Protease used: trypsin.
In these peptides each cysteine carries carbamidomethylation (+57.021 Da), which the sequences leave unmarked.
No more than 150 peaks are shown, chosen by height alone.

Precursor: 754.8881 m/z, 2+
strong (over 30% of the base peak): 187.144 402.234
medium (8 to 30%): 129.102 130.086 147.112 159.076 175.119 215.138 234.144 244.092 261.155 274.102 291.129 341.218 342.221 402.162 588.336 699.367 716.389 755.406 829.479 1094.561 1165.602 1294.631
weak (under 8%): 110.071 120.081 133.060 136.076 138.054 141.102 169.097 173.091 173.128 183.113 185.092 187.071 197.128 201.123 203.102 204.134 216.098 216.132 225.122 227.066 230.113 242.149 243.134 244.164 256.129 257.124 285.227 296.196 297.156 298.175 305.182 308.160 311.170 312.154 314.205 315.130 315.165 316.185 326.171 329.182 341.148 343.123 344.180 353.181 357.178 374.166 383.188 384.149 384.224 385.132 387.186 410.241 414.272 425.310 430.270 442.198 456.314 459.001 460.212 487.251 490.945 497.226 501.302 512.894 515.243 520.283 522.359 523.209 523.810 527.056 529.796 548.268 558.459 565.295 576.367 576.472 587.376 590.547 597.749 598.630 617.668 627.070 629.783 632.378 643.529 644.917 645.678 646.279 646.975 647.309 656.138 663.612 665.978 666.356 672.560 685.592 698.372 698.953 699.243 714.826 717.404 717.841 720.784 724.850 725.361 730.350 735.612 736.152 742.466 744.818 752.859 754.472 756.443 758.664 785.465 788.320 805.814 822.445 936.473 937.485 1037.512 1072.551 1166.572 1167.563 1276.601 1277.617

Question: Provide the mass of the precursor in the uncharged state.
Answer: The calculation (m/z − 1.00728) × 2 returns 1507.762 Da.

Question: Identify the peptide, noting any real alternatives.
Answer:
1) TIEAGTNTRPYTGK 98%

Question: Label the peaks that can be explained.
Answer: y1-H2O 129.102; y1-NH3 130.086; Y immonium 136.076; y1 147.112; a2 187.144; b2-H2O 197.128; y2 204.134; b2 215.138; int(AGT) 230.113; y3 305.182; a3 316.185; b3-H2O 326.171; b3 344.180; int(GTNT) 374.166; y5-NH3 548.268; y5 565.295; y7 822.445; y10 1094.561; y11 1165.602; y12 1294.631

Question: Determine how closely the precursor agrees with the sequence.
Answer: m/z calculated: 754.8888. Resulting error: -0.9 ppm.

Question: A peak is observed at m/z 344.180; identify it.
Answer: Peak at m/z 344.180, assigned b3: the first 3 residues (TIE), charge 1+.

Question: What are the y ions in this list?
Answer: y1, y2, y3, y5, y7, y10, y11 and y12.